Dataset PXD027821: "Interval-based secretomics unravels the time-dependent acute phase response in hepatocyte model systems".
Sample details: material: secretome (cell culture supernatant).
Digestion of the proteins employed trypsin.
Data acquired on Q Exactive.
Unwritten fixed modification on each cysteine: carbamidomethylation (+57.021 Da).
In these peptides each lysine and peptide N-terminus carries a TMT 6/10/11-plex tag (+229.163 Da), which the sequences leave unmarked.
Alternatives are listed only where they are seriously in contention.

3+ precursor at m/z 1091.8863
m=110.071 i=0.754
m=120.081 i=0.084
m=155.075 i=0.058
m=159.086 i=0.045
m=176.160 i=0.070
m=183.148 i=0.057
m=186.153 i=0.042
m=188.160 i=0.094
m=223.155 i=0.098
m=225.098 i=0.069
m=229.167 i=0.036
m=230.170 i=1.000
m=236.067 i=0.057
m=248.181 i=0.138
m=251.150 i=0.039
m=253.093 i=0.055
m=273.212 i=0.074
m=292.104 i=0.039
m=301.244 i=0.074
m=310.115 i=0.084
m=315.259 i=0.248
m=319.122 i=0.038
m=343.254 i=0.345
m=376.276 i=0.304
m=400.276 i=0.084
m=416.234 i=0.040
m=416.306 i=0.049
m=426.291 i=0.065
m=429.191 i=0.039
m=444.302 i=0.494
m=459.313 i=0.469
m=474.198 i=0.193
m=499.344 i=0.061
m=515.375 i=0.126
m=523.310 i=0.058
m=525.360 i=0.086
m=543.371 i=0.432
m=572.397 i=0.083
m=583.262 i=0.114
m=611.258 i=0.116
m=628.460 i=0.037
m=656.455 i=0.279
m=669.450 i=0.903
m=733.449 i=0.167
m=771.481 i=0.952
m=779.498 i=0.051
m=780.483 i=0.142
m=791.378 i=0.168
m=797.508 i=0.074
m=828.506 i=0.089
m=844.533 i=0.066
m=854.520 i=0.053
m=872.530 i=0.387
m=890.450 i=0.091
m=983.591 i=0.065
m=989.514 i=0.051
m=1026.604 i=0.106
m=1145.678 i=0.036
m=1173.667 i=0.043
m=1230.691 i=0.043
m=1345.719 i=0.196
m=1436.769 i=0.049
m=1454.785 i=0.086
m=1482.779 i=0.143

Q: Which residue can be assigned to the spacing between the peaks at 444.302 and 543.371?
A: Gap 99.069: valine (V), residue mass 99.068.

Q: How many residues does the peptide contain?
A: The peptide is 24 residues long.

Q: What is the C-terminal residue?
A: K, that is, lysine.

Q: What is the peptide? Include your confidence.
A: LTVIDTPGFGDHINNENCWQPIM[Oxidation]K 0.99

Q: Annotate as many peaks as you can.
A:
| m/z | ion |
|---|---|
| 110.07 | imm. H |
| 120.08 | imm. F |
| 223.16 | int. HI-CO |
| 225.10 | int. DH-CO |
| 230.17 | cleaved tag |
| 251.15 | int. HI |
| 253.09 | int. DH |
| 310.12 | int. GDH |
| 315.26 | a1 |
| 343.25 | b1 |
| 376.28 | y1 |
| 416.31 | a2 |
| 426.29 | b2-H2O |
| 444.30 | b2 |
| 459.31 | y2-CH4SO |
| 474.20 | int. PGFGD |
| 515.38 | a3 |
| 523.31 | y2 |
| 525.36 | b3-H2O |
| 543.37 | b3 |
| 572.40 | y3-CH4SO |
| 611.26 | int. PGFGDH |
| 628.46 | a4 |
| 656.46 | b4 |
| 669.45 | y4-CH4SO |
| 733.45 | y4 |
| 771.48 | b5 |
| 797.51 | y5-CH4SO |
| 844.53 | a6 |
| 854.52 | b6-H2O |
| 872.53 | b6 |
| 983.59 | y6-CH4SO |
| 1026.60 | b8 |
| 1145.68 | a9 |
| 1173.67 | b9 |
| 1230.69 | b10 |
| 1345.72 | b11 |
| 1454.79 | a12 |
| 1482.78 | b12 |

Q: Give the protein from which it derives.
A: Septin-9 (SEPTIN9, Q9UHD8), residues 358 to 381.

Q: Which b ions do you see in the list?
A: b1, b2, b3, b4, b5, b6, b8, b9, b10, b11 and b12.

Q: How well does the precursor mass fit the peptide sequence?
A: Calculated m/z: 1091.8861; error: +0.2 ppm.